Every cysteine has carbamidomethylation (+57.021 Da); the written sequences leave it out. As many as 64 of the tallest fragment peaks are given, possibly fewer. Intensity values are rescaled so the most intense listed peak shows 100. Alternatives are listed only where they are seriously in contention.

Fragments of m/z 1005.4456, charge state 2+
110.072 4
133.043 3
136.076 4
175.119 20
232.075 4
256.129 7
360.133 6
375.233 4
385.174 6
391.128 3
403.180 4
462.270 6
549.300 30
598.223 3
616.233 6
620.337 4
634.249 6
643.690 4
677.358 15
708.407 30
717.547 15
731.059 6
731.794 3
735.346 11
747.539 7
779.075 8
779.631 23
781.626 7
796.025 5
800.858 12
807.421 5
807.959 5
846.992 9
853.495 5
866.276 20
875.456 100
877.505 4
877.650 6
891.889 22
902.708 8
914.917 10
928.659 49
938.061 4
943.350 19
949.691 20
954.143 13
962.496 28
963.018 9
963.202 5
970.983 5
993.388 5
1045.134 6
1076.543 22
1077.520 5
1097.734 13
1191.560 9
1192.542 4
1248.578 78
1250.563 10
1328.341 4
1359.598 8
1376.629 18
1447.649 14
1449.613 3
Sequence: ATTECAQGDNSPTGASSSLR (0.99)
Precursor error: +0.5 ppm; Intensity explained: 48%; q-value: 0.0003; Protein match: Ubiquitin-activating enzyme E1, putative (Tb08.26A17.680, Q57XC5); Residues: 226-245; Organism: Trypanosoma brucei; Precursor neutral mass: 2008.877 Da
Annotation: 133.043 (imm. C(cam)) | 175.119 (y1) | 232.075 (int(CA)) | 256.129 (b3-H2O) | 360.133 (int(CAQ)) | 375.233 (y3) | 385.174 (b4-H2O) | 391.128 (int(TEC)) | 403.180 (b4) | 462.270 (y4) | 549.300 (y5) | 616.233 (b6-H2O) | 620.337 (y6) | 634.249 (b6) | 677.358 (y7) | 875.456 (y9) | 962.496 (y10) | 1076.543 (y11) | 1191.560 (y12) | 1248.578 (y13) | 1359.598 (y14-NH3) | 1376.629 (y14)

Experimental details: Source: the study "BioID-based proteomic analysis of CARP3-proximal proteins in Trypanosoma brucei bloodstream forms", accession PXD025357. organism=Trypanosoma brucei. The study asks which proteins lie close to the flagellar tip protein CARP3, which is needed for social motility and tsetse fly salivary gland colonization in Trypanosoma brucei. Recorded for this sample: material: cells; time: bloodstream form. Proteolysis: trypsin. Measurements were performed with Q Exactive as the instrument. Charge deconvolution was applied to those fragments whose charge was readable.